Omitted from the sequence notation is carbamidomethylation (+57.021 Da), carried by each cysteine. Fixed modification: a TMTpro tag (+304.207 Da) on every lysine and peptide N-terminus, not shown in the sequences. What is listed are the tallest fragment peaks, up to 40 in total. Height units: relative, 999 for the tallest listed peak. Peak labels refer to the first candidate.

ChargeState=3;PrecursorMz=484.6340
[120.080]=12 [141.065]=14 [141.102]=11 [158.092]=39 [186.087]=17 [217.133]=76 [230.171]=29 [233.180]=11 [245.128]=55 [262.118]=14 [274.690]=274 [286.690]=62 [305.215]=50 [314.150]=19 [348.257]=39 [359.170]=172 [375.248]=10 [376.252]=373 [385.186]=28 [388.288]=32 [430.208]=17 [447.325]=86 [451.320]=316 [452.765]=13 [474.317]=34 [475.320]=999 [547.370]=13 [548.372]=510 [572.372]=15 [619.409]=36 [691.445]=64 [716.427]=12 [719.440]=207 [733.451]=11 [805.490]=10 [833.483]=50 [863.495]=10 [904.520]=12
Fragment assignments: 451.320 -> y1+, 548.372 -> y2+, 274.690 -> y2++, 619.409 -> y3+, 733.451 -> y4+, 376.252 -> b1+, 475.320 -> b2+, 572.372 -> b3+, 719.440 -> b4+, 833.483 -> b5+, 904.520 -> b6+, 716.427 -> y4-NH3+, 863.495 -> y5-NH3+, 348.257 -> a1+, 447.325 -> a2+, 691.445 -> a4+, 805.490 -> a5+, 158.092 -> internal-NA-CO, 186.087 -> internal-NA, 217.133 -> internal-PF-CO, 245.128 -> internal-PF, 262.118 -> internal-FN, 359.170 -> internal-PFN, 430.208 -> internal-PFNA, 120.080 -> F immonium, 305.215 -> tag ion
Assignment: AVPFNAPK - 99%
Chemical formula: C56[13C]14H112N12[15N]4O16 | Calculated mass: 1450.8793 Da | Precursor mass error: +0.6 ppm | Share of listed intensity explained: 93% | Protein match: Coiled-coil domain-containing protein 124 (CCDC124, Q96CT7) | Species: Homo sapiens

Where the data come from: Taxon: Homo sapiens. Recorded for this sample: material: cells. The proteins underwent trypsin digestion. Fragmentation method: HCD.